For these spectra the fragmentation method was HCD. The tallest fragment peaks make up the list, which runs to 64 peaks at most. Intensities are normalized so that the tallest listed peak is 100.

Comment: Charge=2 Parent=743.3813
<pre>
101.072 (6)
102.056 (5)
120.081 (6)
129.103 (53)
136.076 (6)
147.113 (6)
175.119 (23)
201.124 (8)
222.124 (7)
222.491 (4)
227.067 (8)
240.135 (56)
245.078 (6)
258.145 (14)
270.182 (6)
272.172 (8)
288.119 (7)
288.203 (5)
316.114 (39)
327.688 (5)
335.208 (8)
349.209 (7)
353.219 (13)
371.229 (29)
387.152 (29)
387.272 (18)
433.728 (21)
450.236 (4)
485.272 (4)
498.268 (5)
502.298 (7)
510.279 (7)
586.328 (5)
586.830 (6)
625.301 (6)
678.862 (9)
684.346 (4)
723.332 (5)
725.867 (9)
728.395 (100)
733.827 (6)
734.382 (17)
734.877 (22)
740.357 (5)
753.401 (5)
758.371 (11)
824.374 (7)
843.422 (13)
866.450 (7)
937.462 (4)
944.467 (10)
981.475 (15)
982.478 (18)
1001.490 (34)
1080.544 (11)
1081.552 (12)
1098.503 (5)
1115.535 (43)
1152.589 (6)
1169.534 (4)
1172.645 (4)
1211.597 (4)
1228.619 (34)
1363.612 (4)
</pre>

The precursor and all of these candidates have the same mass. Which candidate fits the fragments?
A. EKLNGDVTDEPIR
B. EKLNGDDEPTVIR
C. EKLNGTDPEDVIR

C (EKLNGTDPEDVIR). Tally of matched b and y ions: 10 for A, 11 for B and 15 for C.

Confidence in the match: almost certain
Fragment matches:
a1 102.056
y1 175.119
int(ED-H2O) 227.067
b2-H2O 240.135
int(ED) 245.078
b2 258.145
y2 288.203
b3-H2O 353.219
b3 371.229
y3 387.272
b4 485.272
y4 502.298
y12 2+ 678.862
y6 728.395
precursor-H2O 2+ 734.382
b7-H2O 740.357
b7 758.371
y7 843.422
y8 944.467
y9 1001.490
y10-NH3 1098.503
y10 1115.535
y11-NH3 1211.597
y11 1228.619